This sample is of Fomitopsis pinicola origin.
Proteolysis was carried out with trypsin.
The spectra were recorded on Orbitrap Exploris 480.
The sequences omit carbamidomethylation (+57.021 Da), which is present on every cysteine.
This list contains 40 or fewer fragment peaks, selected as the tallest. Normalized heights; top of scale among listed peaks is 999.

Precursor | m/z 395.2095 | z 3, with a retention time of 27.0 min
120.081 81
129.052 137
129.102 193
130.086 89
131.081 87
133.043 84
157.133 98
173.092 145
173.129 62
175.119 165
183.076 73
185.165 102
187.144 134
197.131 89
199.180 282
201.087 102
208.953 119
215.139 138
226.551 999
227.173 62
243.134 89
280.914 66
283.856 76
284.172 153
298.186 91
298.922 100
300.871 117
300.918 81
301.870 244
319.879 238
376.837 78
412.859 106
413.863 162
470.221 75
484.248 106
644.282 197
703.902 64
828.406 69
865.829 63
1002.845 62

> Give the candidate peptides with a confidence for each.
LIEALCAEHK
Confidence: near certain, 99%

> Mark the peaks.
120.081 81 unassigned
129.052 137 unassigned
129.102 193 y1-H2O
130.086 89 y1-NH3
131.081 87 unassigned
133.043 84 imm C(cam)
157.133 98 unassigned
173.092 145 unassigned
173.129 62 unassigned
175.119 165 unassigned
183.076 73 unassigned
185.165 102 unassigned
187.144 134 unassigned
197.131 89 unassigned
199.180 282 a2
201.087 102 unassigned
208.953 119 unassigned
215.139 138 unassigned
226.551 999 unassigned
227.173 62 b2
243.134 89 unassigned
280.914 66 unassigned
283.856 76 unassigned
284.172 153 y2
298.186 91 unassigned
298.922 100 unassigned
300.871 117 unassigned
300.918 81 unassigned
301.870 244 unassigned
319.879 238 unassigned
376.837 78 unassigned
412.859 106 unassigned
413.863 162 unassigned
470.221 75 y8-H2O^2+
484.248 106 y4
644.282 197 y5
703.902 64 unassigned
828.406 69 y7
865.829 63 unassigned
1002.845 62 unassigned

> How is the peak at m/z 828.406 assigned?
The ion y7 accounts for m/z 828.406: the last 7 residues (ALCAEHK), charge 1+.

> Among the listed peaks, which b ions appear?
b2.

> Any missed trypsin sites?
It has none.